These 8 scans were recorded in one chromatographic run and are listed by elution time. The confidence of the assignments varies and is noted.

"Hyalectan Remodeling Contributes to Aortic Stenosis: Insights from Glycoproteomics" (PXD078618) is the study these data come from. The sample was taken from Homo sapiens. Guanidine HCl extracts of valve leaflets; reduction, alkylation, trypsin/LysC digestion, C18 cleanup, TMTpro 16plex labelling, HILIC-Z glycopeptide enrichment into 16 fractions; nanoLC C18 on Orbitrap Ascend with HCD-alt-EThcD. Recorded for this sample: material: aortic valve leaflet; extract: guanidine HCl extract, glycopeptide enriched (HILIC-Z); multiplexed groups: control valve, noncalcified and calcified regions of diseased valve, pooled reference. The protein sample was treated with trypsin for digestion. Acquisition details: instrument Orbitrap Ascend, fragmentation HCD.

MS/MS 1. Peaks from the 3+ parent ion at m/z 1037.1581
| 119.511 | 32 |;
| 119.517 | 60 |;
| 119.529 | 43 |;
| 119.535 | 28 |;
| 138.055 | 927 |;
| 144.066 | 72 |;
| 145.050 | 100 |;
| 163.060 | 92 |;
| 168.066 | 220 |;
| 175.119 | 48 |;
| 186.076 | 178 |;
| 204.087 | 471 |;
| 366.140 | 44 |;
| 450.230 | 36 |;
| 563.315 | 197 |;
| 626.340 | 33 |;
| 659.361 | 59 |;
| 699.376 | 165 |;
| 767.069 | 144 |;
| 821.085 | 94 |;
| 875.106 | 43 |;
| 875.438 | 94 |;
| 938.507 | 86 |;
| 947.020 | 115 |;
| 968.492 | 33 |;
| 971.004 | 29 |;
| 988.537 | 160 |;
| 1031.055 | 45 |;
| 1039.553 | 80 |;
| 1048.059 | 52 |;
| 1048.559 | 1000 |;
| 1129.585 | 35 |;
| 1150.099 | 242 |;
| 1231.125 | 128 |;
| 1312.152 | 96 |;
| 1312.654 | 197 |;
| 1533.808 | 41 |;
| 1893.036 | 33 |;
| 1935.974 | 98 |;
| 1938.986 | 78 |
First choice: (tmtpro)-YK(tmtpro)N(HexNAc2Hex5)NSDISSTR
Probability correct: 90%
What each peak is:
| 119.511 | 32 | "unknown";
| 119.517 | 60 | "unknown";
| 119.529 | 43 | "unknown";
| 119.535 | 28 | "unknown";
| 138.055 | 927 | "HexNAc fragment oxonium";
| 144.066 | 72 | "HexNAc fragment oxonium";
| 145.050 | 100 | "unknown";
| 163.060 | 92 | "unknown";
| 168.066 | 220 | "HexNAc-2H2O oxonium";
| 175.119 | 48 | "y1";
| 186.076 | 178 | "HexNAc-H2O oxonium";
| 204.087 | 471 | "HexNAc oxonium";
| 366.140 | 44 | "HexHexNAc oxonium";
| 450.230 | 36 | "y4";
| 563.315 | 197 | "y5";
| 626.340 | 33 | "unknown";
| 659.361 | 59 | "unknown";
| 699.376 | 165 | "Y1 3+";
| 767.069 | 144 | "Y2 3+";
| 821.085 | 94 | "Y3 3+";
| 875.106 | 43 | "Y4 3+";
| 875.438 | 94 | "Y4 3+ M+1";
| 938.507 | 86 | "unknown";
| 947.020 | 115 | "Y0 2+";
| 968.492 | 33 | "unknown";
| 971.004 | 29 | "unknown";
| 988.537 | 160 | "unknown";
| 1031.055 | 45 | "unknown";
| 1039.553 | 80 | "unknown";
| 1048.059 | 52 | "unknown";
| 1048.559 | 1000 | "Y1 2+";
| 1129.585 | 35 | "unknown";
| 1150.099 | 242 | "Y2 2+";
| 1231.125 | 128 | "Y3 2+";
| 1312.152 | 96 | "Y4 2+";
| 1312.654 | 197 | "Y4 2+ M+1";
| 1533.808 | 41 | "unknown";
| 1893.036 | 33 | "Y0";
| 1935.974 | 98 | "unknown";
| 1938.986 | 78 | "unknown"

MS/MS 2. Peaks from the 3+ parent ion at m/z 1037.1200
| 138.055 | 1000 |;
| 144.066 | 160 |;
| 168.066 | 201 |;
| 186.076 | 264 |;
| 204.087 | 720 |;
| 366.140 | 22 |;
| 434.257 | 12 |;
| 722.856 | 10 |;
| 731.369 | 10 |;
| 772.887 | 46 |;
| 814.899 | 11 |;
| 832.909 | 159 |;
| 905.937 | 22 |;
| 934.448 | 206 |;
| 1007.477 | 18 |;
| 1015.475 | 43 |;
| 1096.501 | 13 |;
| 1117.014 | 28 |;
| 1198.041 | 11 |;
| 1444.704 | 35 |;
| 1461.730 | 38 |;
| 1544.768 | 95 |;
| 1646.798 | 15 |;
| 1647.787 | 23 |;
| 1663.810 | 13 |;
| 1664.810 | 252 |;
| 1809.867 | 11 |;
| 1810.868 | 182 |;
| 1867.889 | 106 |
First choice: no peptide assigned

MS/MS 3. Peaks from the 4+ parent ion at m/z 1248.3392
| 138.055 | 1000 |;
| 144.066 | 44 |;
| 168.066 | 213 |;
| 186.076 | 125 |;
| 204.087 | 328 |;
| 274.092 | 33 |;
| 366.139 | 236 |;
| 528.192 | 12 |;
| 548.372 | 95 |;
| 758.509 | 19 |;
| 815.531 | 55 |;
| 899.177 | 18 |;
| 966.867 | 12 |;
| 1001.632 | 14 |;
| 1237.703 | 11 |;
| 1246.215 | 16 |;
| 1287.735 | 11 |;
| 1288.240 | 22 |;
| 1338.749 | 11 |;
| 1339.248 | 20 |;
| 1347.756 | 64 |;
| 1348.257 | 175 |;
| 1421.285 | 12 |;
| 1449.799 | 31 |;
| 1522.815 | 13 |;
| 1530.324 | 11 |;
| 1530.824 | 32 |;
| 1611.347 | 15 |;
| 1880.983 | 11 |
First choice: (tmtpro)-LHINHNNLTESVGPLPK(tmtpro) carrying about 2499 Da of N-glycan of unsettled composition
Probability correct: 90%
What each peak is:
| 138.055 | 1000 | "HexNAc fragment oxonium";
| 144.066 | 44 | "HexNAc fragment oxonium";
| 168.066 | 213 | "HexNAc-2H2O oxonium";
| 186.076 | 125 | "HexNAc-H2O oxonium";
| 204.087 | 328 | "HexNAc oxonium";
| 274.092 | 33 | "unknown";
| 366.139 | 236 | "HexHexNAc oxonium";
| 528.192 | 12 | "Hex2HexNAc oxonium";
| 548.372 | 95 | "y2";
| 758.509 | 19 | "y4";
| 815.531 | 55 | "y5";
| 899.177 | 18 | "unknown";
| 966.867 | 12 | "unknown";
| 1001.632 | 14 | "y7";
| 1237.703 | 11 | "unknown";
| 1246.215 | 16 | "Y0 2+";
| 1287.735 | 11 | "unknown";
| 1288.240 | 22 | "unknown";
| 1338.749 | 11 | "unknown";
| 1339.248 | 20 | "unknown";
| 1347.756 | 64 | "Y1 2+";
| 1348.257 | 175 | "Y1 2+ M+1";
| 1421.285 | 12 | "unknown";
| 1449.799 | 31 | "unknown";
| 1522.815 | 13 | "unknown";
| 1530.324 | 11 | "Y3 2+";
| 1530.824 | 32 | "Y3 2+ M+1";
| 1611.347 | 15 | "Y4 2+";
| 1880.983 | 11 | "unknown"

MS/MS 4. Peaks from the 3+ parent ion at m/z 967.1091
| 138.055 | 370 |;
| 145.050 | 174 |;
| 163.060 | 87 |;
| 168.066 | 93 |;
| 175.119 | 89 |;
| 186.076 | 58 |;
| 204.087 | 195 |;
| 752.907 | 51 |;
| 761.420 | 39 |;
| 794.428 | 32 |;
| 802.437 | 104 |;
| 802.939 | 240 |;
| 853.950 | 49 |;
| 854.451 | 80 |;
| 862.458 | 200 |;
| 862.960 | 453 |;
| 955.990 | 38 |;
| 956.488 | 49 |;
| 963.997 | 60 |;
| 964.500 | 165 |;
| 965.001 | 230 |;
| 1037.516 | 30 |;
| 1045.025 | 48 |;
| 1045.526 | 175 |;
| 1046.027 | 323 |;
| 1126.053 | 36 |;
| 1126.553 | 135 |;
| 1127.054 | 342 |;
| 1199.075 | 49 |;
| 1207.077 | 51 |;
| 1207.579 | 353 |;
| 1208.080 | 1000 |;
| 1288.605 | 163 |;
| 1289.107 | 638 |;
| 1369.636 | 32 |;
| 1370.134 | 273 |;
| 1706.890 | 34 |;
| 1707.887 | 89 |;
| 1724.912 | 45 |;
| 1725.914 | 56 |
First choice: not identified

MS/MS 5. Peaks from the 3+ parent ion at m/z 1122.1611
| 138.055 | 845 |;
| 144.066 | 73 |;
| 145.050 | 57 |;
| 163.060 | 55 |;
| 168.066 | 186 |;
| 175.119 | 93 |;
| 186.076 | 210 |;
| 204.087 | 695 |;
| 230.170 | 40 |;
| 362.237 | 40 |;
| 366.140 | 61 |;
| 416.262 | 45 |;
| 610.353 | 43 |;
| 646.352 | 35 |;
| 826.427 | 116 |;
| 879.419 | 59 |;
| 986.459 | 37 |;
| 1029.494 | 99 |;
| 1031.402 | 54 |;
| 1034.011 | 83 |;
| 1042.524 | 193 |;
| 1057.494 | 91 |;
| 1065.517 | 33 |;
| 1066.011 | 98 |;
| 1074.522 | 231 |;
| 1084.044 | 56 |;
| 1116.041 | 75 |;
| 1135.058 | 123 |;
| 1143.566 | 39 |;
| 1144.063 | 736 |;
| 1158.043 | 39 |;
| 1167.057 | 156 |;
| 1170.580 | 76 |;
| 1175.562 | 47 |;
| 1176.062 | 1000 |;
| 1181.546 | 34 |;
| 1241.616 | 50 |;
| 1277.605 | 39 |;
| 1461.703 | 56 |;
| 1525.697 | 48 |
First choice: (tmtpro)-GTFTDC(cam)ALAN(HexNAc2Hex5)M(ox)TEQIR
Probability correct: 90%
What each peak is:
| 138.055 | 845 | "HexNAc fragment oxonium";
| 144.066 | 73 | "HexNAc fragment oxonium";
| 145.050 | 57 | "unknown";
| 163.060 | 55 | "unknown";
| 168.066 | 186 | "HexNAc-2H2O oxonium";
| 175.119 | 93 | "y1";
| 186.076 | 210 | "HexNAc-H2O oxonium";
| 204.087 | 695 | "HexNAc oxonium";
| 230.170 | 40 | "unknown";
| 362.237 | 40 | "b1";
| 366.140 | 61 | "HexHexNAc oxonium";
| 416.262 | 45 | "y3";
| 610.353 | 43 | "b3";
| 646.352 | 35 | "y5";
| 826.427 | 116 | "b5";
| 879.419 | 59 | "unknown";
| 986.459 | 37 | "b6";
| 1029.494 | 99 | "a7";
| 1031.402 | 54 | "unknown";
| 1034.011 | 83 | "unknown";
| 1042.524 | 193 | "unknown";
| 1057.494 | 91 | "b7";
| 1065.517 | 33 | "unknown";
| 1066.011 | 98 | "unknown";
| 1074.522 | 231 | "y9-NH3";
| 1084.044 | 56 | "unknown";
| 1116.041 | 75 | "unknown";
| 1135.058 | 123 | "unknown";
| 1143.566 | 39 | "unknown";
| 1144.063 | 736 | "unknown";
| 1158.043 | 39 | "unknown";
| 1167.057 | 156 | "unknown";
| 1170.580 | 76 | "b8";
| 1175.562 | 47 | "unknown";
| 1176.062 | 1000 | "Y1 2+";
| 1181.546 | 34 | "unknown";
| 1241.616 | 50 | "b9";
| 1277.605 | 39 | "Y2 2+";
| 1461.703 | 56 | "unknown";
| 1525.697 | 48 | "unknown"

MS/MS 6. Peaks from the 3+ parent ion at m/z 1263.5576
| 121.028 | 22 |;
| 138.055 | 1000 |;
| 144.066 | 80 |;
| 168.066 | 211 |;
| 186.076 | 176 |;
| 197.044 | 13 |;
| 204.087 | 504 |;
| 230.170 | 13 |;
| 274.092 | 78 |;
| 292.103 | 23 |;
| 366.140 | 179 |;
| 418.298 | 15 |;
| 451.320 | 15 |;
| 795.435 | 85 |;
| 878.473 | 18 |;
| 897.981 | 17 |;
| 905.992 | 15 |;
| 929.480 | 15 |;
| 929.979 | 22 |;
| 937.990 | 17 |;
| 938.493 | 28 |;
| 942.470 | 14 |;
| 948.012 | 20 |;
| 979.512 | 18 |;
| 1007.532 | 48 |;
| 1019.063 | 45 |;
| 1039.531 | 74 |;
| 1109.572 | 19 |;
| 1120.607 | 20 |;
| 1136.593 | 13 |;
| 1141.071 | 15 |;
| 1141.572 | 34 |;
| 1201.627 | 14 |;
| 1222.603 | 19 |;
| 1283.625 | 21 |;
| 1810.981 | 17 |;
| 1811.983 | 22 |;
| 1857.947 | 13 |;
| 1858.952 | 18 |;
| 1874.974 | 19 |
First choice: (tmtpro)-LGN(HexNAc4Hex5NeuAc1)WSAM(ox)PSC(cam)K(tmtpro)
Probability correct: 90%
What each peak is:
| 121.028 | 22 | "unknown";
| 138.055 | 1000 | "HexNAc fragment oxonium";
| 144.066 | 80 | "HexNAc fragment oxonium";
| 168.066 | 211 | "HexNAc-2H2O oxonium";
| 186.076 | 176 | "HexNAc-H2O oxonium";
| 197.044 | 13 | "unknown";
| 204.087 | 504 | "HexNAc oxonium";
| 230.170 | 13 | "unknown";
| 274.092 | 78 | "NeuAc-H2O oxonium";
| 292.103 | 23 | "NeuAc oxonium";
| 366.140 | 179 | "HexHexNAc oxonium";
| 418.298 | 15 | "b1";
| 451.320 | 15 | "y1";
| 795.435 | 85 | "y4";
| 878.473 | 18 | "y5-CH4SO";
| 897.981 | 17 | "unknown";
| 905.992 | 15 | "unknown";
| 929.480 | 15 | "unknown";
| 929.979 | 22 | "unknown";
| 937.990 | 17 | "Y0 2+";
| 938.493 | 28 | "Y0 2+ M+1";
| 942.470 | 14 | "y5";
| 948.012 | 20 | "unknown";
| 979.512 | 18 | "unknown";
| 1007.532 | 48 | "unknown";
| 1019.063 | 45 | "unknown";
| 1039.531 | 74 | "Y1 2+";
| 1109.572 | 19 | "unknown";
| 1120.607 | 20 | "unknown";
| 1136.593 | 13 | "unknown";
| 1141.071 | 15 | "Y2 2+";
| 1141.572 | 34 | "Y2 2+ M+1";
| 1201.627 | 14 | "unknown";
| 1222.603 | 19 | "unknown";
| 1283.625 | 21 | "unknown";
| 1810.981 | 17 | "unknown";
| 1811.983 | 22 | "unknown";
| 1857.947 | 13 | "unknown";
| 1858.952 | 18 | "unknown";
| 1874.974 | 19 | "Y0"

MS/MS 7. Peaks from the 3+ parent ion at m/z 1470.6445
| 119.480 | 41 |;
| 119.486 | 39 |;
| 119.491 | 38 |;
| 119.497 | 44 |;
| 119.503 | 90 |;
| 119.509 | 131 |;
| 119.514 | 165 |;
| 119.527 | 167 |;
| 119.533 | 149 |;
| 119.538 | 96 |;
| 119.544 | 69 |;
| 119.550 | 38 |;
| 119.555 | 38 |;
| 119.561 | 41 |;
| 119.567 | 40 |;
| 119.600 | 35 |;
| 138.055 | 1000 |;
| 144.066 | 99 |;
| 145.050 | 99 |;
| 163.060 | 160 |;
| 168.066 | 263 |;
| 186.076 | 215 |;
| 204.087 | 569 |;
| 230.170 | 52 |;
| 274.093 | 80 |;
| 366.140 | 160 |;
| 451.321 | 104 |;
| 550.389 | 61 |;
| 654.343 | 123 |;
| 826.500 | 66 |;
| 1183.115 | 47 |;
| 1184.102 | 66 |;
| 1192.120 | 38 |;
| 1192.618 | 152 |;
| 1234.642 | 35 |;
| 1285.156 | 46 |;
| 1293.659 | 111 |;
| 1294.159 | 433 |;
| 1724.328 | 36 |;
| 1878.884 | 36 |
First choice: (tmtpro)-FSDGLESN(HexNAc2Hex10)SSTQFEVK(tmtpro)
Probability correct: 90%
What each peak is:
| 119.480 | 41 | "unknown";
| 119.486 | 39 | "unknown";
| 119.491 | 38 | "unknown";
| 119.497 | 44 | "unknown";
| 119.503 | 90 | "unknown";
| 119.509 | 131 | "unknown";
| 119.514 | 165 | "unknown";
| 119.527 | 167 | "unknown";
| 119.533 | 149 | "unknown";
| 119.538 | 96 | "unknown";
| 119.544 | 69 | "unknown";
| 119.550 | 38 | "unknown";
| 119.555 | 38 | "unknown";
| 119.561 | 41 | "unknown";
| 119.567 | 40 | "unknown";
| 119.600 | 35 | "unknown";
| 138.055 | 1000 | "HexNAc fragment oxonium";
| 144.066 | 99 | "HexNAc fragment oxonium";
| 145.050 | 99 | "unknown";
| 163.060 | 160 | "unknown";
| 168.066 | 263 | "HexNAc-2H2O oxonium";
| 186.076 | 215 | "HexNAc-H2O oxonium";
| 204.087 | 569 | "HexNAc oxonium";
| 230.170 | 52 | "unknown";
| 274.093 | 80 | "unknown";
| 366.140 | 160 | "HexHexNAc oxonium";
| 451.321 | 104 | "y1";
| 550.389 | 61 | "y2";
| 654.343 | 123 | "b3";
| 826.500 | 66 | "y4";
| 1183.115 | 47 | "unknown";
| 1184.102 | 66 | "unknown";
| 1192.120 | 38 | "Y0 2+";
| 1192.618 | 152 | "unknown";
| 1234.642 | 35 | "unknown";
| 1285.156 | 46 | "unknown";
| 1293.659 | 111 | "Y1 2+";
| 1294.159 | 433 | "unknown";
| 1724.328 | 36 | "unknown";
| 1878.884 | 36 | "unknown"

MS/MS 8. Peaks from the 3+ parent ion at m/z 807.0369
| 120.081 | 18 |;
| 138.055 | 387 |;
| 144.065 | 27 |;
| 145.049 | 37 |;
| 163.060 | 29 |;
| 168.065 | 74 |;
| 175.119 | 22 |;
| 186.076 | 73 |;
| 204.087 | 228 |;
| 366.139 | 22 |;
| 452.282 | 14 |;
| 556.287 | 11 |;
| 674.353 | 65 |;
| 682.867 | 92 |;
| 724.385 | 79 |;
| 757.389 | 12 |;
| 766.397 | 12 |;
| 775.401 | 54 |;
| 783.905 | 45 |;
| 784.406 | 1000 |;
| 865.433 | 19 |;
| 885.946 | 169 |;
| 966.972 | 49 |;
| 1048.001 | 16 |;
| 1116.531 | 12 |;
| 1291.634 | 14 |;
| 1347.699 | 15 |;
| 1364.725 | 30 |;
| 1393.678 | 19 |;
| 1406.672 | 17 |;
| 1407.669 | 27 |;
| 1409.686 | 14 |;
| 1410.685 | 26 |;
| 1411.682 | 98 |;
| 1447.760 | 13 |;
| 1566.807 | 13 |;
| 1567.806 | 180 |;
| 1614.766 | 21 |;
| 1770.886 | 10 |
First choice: (tmtpro)-FN(HexNAc2Hex4)GSVSFFR
Probability correct: 90%
What each peak is:
| 120.081 | 18 | "imm(F)";
| 138.055 | 387 | "HexNAc fragment oxonium";
| 144.065 | 27 | "HexNAc fragment oxonium";
| 145.049 | 37 | "unknown";
| 163.060 | 29 | "unknown";
| 168.065 | 74 | "HexNAc-2H2O oxonium";
| 175.119 | 22 | "y1";
| 186.076 | 73 | "HexNAc-H2O oxonium";
| 204.087 | 228 | "HexNAc oxonium";
| 366.139 | 22 | "HexHexNAc oxonium";
| 452.282 | 14 | "b1";
| 556.287 | 11 | "y4";
| 674.353 | 65 | "unknown";
| 682.867 | 92 | "Y0 2+";
| 724.385 | 79 | "y6-H2O";
| 757.389 | 12 | "unknown";
| 766.397 | 12 | "unknown";
| 775.401 | 54 | "unknown";
| 783.905 | 45 | "unknown";
| 784.406 | 1000 | "Y1 2+";
| 865.433 | 19 | "unknown";
| 885.946 | 169 | "Y2 2+";
| 966.972 | 49 | "Y3 2+";
| 1048.001 | 16 | "Y4 2+";
| 1116.531 | 12 | "unknown";
| 1291.634 | 14 | "unknown";
| 1347.699 | 15 | "unknown";
| 1364.725 | 30 | "Y0";
| 1393.678 | 19 | "unknown";
| 1406.672 | 17 | "unknown";
| 1407.669 | 27 | "unknown";
| 1409.686 | 14 | "unknown";
| 1410.685 | 26 | "unknown";
| 1411.682 | 98 | "unknown";
| 1447.760 | 13 | "unknown";
| 1566.807 | 13 | "unknown";
| 1567.806 | 180 | "Y1";
| 1614.766 | 21 | "unknown";
| 1770.886 | 10 | "Y2"